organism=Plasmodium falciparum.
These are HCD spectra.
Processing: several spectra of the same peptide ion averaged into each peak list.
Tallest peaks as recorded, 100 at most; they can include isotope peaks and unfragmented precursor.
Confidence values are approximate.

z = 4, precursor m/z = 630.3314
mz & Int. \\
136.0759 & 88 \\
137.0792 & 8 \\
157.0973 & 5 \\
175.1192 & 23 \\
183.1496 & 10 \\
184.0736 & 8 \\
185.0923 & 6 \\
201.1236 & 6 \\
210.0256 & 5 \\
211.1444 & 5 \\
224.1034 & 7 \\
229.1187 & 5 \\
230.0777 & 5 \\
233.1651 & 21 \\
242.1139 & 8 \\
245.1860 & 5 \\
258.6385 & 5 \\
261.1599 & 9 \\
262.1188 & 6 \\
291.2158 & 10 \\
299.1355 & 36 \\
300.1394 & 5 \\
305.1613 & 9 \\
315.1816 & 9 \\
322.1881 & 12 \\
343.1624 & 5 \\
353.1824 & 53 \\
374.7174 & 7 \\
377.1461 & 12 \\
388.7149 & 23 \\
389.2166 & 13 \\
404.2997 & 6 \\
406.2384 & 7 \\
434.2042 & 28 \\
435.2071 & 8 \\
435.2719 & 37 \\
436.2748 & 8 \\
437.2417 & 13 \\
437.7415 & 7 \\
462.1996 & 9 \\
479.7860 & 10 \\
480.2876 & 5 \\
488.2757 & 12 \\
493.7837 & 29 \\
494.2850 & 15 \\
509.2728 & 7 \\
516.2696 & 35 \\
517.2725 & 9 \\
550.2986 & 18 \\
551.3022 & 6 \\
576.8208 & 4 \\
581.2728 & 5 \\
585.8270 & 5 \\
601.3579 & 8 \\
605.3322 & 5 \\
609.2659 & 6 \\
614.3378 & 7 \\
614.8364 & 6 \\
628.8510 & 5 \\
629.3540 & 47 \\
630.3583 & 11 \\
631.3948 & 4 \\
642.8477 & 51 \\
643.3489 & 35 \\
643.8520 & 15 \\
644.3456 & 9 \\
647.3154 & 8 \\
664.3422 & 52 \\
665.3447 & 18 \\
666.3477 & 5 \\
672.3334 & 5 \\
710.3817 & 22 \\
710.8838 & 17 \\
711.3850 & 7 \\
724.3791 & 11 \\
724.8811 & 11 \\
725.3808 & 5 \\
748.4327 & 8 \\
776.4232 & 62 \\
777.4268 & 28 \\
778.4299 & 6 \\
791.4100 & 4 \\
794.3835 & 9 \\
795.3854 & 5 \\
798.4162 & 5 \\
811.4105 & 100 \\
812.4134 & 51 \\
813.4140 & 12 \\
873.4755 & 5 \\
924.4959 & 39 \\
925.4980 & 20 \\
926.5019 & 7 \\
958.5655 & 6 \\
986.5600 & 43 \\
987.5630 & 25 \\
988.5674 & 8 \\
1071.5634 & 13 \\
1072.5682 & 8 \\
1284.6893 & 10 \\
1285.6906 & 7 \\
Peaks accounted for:
ion	m/z
y1 +R	175.1192
y2 +F	322.1881
y3 +L	435.2719
y4 +D	550.2986
y5 +N	664.3422
y6 +F	811.4105
y7 +I	924.4959
y8 +F	1071.5634
b3 +[+144.1021]-SFH	516.2696
b3²⁺	258.6385
b4²⁺ +L	315.1816
b5 +F	776.4232
b5²⁺	388.7149
b6 +P	873.4755
b6²⁺	437.2417
b7 +L	986.5600
b7²⁺	493.7837
b9²⁺ +PS	585.8270
b10²⁺ +G	614.3378
b11 +G	1284.6893
b11²⁺	642.8477
b12²⁺ +Y	724.3791
y2-NH3	305.1613
y5-NH3	647.3154
y6-NH3	794.3835
b9-H2O²⁺	576.8208
b10-H2O²⁺	605.3322
a3	488.2757
a5	748.4327
a7	958.5655
PS-CO internal	157.0973
PL-CO internal	183.1496
PS internal	185.0923
DL-CO internal	201.1236
PL internal	211.1444
PSG-H2O internal	224.1034
DL internal	229.1187
ND internal	230.0777
LF-CO internal	233.1651
PSG internal	242.1139
LF internal	261.1599
FN internal	262.1188
PSGG internal	299.1355
NDL internal	343.1624
FND internal	377.1461
PSGGY internal	462.1996
PLPSGG internal	509.2728
PSGGYF internal	609.2659
immonium Y	136.0759
immonium Y isotope	137.0792
PSGG internal isotope	300.1394
b5²⁺ isotope	389.2166
y3 isotope	436.2748
b6²⁺ isotope	437.7415
b7²⁺ isotope	494.2850
b3 isotope	517.2725
y4 isotope	551.3022
b10²⁺ isotope	614.8364
b11²⁺ isotope	643.3489
b11²⁺ 2nd isotope	643.8520
b11²⁺ 3rd isotope	644.3456
y5 isotope	665.3447
y5 2nd isotope	666.3477
b12²⁺ isotope	724.8811
b12²⁺ 2nd isotope	725.3808
b5 isotope	777.4268
b5 2nd isotope	778.4299
y6-NH3 isotope	795.3854
y6 isotope	812.4134
y6 2nd isotope	813.4140
y7 isotope	925.4980
y7 2nd isotope	926.5019
b7 isotope	987.5630
b7 2nd isotope	988.5674
y8 isotope	1072.5682
b11 isotope	1285.6906
Call: [+144.1021]-SFHLFPLPSGGYFIFNDLFR
Est. probability: 0.99
Modifications: an iTRAQ 4-plex tag on the N-terminus | Molecular formula: C122[13C]3H172N27[15N]O28 | Calculated mass: 2517.2967 Da | Explained intensity: 81% | Stretches of unproven order: S1-H3, P8-S9